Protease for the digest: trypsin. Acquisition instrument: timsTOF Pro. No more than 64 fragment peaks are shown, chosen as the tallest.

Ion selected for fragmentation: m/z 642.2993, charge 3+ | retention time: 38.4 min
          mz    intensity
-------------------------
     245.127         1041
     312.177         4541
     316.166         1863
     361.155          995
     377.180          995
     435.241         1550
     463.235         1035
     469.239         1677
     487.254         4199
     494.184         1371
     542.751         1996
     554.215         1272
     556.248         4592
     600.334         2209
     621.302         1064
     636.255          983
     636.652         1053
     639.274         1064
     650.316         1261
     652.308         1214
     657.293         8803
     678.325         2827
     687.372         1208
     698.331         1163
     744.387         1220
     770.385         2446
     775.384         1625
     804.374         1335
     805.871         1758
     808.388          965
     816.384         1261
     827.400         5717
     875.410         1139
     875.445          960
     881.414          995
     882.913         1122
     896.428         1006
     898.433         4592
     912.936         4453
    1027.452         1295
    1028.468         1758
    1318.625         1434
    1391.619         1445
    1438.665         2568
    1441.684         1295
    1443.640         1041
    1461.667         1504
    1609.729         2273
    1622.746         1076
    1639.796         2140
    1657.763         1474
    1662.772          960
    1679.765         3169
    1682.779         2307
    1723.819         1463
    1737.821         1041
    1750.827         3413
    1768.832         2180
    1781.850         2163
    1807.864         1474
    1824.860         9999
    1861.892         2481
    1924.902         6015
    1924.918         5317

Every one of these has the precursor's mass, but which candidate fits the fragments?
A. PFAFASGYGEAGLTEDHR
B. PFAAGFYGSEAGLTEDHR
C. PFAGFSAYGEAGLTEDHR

A

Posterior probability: 0.99
Peak identities: 245.127 b2+, 312.177 y2+, 316.166 b3+, 377.180 y6-NH3++, 435.241 a4+, 463.235 b4+, 542.751 y10++, 556.248 y4+, 621.302 b6+, 657.293 y5+, 678.325 b7+, 770.385 y6+, 827.400 y7+, 881.414 y8-NH3+, 898.433 y8+, 1027.452 b10+, 1391.619 y13+, 1609.729 y15+